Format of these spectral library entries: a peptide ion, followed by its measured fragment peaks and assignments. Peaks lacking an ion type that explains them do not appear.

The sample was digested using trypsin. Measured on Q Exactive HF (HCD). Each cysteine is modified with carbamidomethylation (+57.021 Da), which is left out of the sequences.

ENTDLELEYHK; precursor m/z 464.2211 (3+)
peak(102.055, 1000) a1+
peak(110.072, 708) Imm-H
peak(129.102, 310) y1-H2O+
peak(130.086, 234) y1-NH3+
peak(136.076, 689) Imm-Y
peak(147.113, 367) y1+
peak(189.087, 150) int TD-CO
peak(199.071, 151) int TD-H2O
peak(201.123, 550) int DL-CO
peak(215.139, 407) int LE-CO
peak(216.098, 125) a2+
peak(217.082, 225) int TD
peak(226.083, 299) b2-H2O+
peak(229.118, 140) int DL
peak(243.134, 235) int LE
peak(266.161, 281) y2-H2O+
peak(273.134, 138) int YH-CO
peak(279.637, 105) y4-H2O++
peak(284.171, 478) y2+
peak(301.129, 272) int YH
peak(400.699, 125) y6-H2O++
peak(430.170, 147) int EYH
peak(442.157, 99) b4-H2O+
peak(447.236, 320) y3+
peak(466.247, 128) y7++
peak(558.263, 147) y4-H2O+
peak(576.277, 299) y4+
peak(689.361, 394) y5+
peak(800.391, 175) y6-H2O+
peak(818.403, 292) y6+
Conf.: high, 99%

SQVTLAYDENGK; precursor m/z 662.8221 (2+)
peak(136.075, 49) Imm-Y
peak(188.103, 71) a2+
peak(199.071, 114) b2-NH3+
peak(215.138, 78) int TL
peak(216.098, 1000) b2+
peak(315.166, 97) b3+
peak(318.176, 148) y3+
peak(398.200, 81) b4-H2O+
peak(447.219, 81) y4+
peak(562.250, 82) y5+
peak(725.310, 227) y6+
peak(796.350, 239) y7+
peak(909.430, 173) y8+
peak(1010.479, 139) y9+
Conf.: high, 99%

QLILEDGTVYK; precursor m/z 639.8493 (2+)
peak(101.072, 182) a1+
peak(129.102, 381) y1-H2O+
peak(130.086, 212) y1-NH3+
peak(136.076, 430) Imm-Y
peak(147.113, 384) y1+
peak(214.155, 1000) a2+
peak(224.138, 501) b2-H2O+
peak(242.149, 844) b2+
peak(310.175, 603) y2+
peak(337.223, 147) b3-H2O+
peak(338.207, 268) b3-NH3+
peak(355.234, 251) b3+
peak(409.247, 143) y3+
peak(567.311, 371) y5+
peak(630.839, 331) parent-H2O++
peak(682.340, 316) y6+
peak(811.373, 447) y7+
peak(924.471, 678) y8+
peak(1037.544, 381) y9+
Conf.: high, 99%

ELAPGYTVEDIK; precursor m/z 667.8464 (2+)
peak(102.055, 86) a1+
peak(127.087, 59) int PG-CO
peak(129.102, 182) y1-H2O+
peak(130.087, 91) y1-NH3+
peak(136.076, 131) Imm-Y
peak(141.102, 76) int AP-CO
peak(147.113, 261) y1+
peak(155.082, 284) int PG
peak(169.097, 59) int AP
peak(173.129, 42) int TV-CO
peak(201.124, 60) int TV
peak(215.139, 1000) a2+
peak(225.123, 159) b2-H2O+
peak(243.134, 711) b2+
peak(260.197, 396) y2+
peak(296.161, 67) b3-H2O+
peak(314.173, 70) b3+
peak(318.145, 110) int PGY
peak(375.222, 61) y3+
peak(419.190, 75) int PGYT
peak(445.193, 49) int TVED
peak(502.256, 32) y9-H2O++
peak(504.267, 129) y4+
peak(511.263, 534) y9++
peak(518.259, 46) int PGYTV
peak(603.334, 84) y5+
peak(647.306, 63) int PGYTVE
peak(704.381, 184) y6+
peak(867.446, 106) y7+
peak(924.470, 333) y8+
peak(1003.507, 38) y9-H2O+
peak(1021.520, 573) y9+
peak(1092.565, 92) y10+
Conf.: high, 99%